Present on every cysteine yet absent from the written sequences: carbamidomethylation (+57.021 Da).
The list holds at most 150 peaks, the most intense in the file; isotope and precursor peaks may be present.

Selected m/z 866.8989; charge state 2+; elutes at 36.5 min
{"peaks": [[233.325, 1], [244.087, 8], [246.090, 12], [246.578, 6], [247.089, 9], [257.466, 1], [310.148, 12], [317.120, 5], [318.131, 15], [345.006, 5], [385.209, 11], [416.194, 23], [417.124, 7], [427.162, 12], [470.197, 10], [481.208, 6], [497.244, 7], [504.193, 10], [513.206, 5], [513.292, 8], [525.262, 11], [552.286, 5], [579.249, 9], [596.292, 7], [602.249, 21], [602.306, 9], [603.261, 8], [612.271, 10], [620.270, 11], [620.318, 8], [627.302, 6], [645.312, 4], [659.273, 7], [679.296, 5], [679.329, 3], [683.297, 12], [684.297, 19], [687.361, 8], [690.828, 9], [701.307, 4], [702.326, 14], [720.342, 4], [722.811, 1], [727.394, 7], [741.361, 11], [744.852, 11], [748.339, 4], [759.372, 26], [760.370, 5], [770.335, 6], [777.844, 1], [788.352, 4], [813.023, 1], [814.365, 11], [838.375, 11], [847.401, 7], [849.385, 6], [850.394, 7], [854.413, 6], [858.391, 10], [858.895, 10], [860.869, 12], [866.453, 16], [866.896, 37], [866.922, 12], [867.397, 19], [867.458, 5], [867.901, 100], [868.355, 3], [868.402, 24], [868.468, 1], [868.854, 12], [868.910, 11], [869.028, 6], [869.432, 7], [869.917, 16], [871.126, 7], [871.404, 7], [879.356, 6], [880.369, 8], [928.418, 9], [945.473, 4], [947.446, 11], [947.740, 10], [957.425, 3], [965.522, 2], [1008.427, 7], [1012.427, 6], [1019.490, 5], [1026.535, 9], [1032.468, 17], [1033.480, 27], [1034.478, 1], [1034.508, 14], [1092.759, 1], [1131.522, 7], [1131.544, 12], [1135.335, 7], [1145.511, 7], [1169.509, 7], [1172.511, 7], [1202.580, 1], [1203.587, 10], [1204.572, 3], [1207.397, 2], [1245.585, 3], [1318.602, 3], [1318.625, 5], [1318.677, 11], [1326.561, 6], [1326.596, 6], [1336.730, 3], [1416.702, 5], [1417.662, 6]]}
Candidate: NMAVDAVSWNPYHTK (confidence 99%)
Modifications: none
Elemental formula: C77H113N21O23S
Calculated mass: 1731.8039 Da
Share of listed intensity explained: 26%
Cleavage: one end was not made by the enzyme
Fragment annotation: 385.209 y3, 759.372 y6, 945.473 y7, 1032.468 y8, 1131.544 y9, 1202.580 y10, 1416.702 y12, 246.090 b2, 317.120 b3, 416.194 b4, 602.249 b6, 788.352 b8, 741.361 y6-H2O, 928.418 y7-NH3, 513.206 b5-H2O, 684.297 b7-NH3, 770.335 b8-H2O, 957.425 b9-NH3, 858.391 precursor-NH3^2, 866.896 precursor^2, 760.370 y6 13C, 858.895 precursor-NH3^2 13C, 867.397 precursor^2 13C

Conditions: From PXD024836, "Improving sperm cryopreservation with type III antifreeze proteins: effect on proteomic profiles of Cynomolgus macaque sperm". The sample: organism: Macaca fascicularis; material: sperm. Enzymatic digestion was performed using trypsin. Tandem mass spectra were obtained on timsTOF Pro.